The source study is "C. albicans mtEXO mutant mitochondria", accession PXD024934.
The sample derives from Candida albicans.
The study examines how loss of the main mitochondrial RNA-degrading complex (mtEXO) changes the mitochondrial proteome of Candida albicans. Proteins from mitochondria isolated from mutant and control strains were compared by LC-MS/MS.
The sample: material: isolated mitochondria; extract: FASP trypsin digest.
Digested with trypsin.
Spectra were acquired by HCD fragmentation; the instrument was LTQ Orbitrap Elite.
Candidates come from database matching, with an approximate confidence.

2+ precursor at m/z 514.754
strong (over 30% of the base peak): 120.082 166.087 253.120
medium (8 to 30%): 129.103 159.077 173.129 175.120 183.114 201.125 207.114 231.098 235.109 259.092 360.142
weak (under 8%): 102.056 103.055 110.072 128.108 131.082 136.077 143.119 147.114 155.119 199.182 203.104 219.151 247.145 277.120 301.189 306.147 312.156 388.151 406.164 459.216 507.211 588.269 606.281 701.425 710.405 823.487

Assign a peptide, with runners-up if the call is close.
VTEEFVASF
ID confidence: high, 99%

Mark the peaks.
120.08 imm(F) | 166.09 y1 | 253.12 y2 | 360.14 int(TEE) | 201.13 b2 | 173.13 a2 | 231.10 int(TE) | 183.11 b2-H2O | 159.08 int(AS) | 259.09 int(EE) | 235.11 y2-H2O | 507.21 int(TEEF) | 459.22 b4 | 406.16 int(EEF) | 102.06 imm(E) | 277.12 int(EF) | 588.27 b5-H2O | 606.28 b5 | 306.15 y3-H2O | 219.15 int(FV-CO) | 312.16 b3-H2O | 131.08 int(AS-CO) | 247.15 int(FV) | 388.15 int(EEF-H2O) | 203.10 int(TE-CO)

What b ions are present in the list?
b2, b4 and b5.

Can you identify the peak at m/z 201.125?
m/z 201.125, ion b2, the first 2 residues (VT), charge 1+.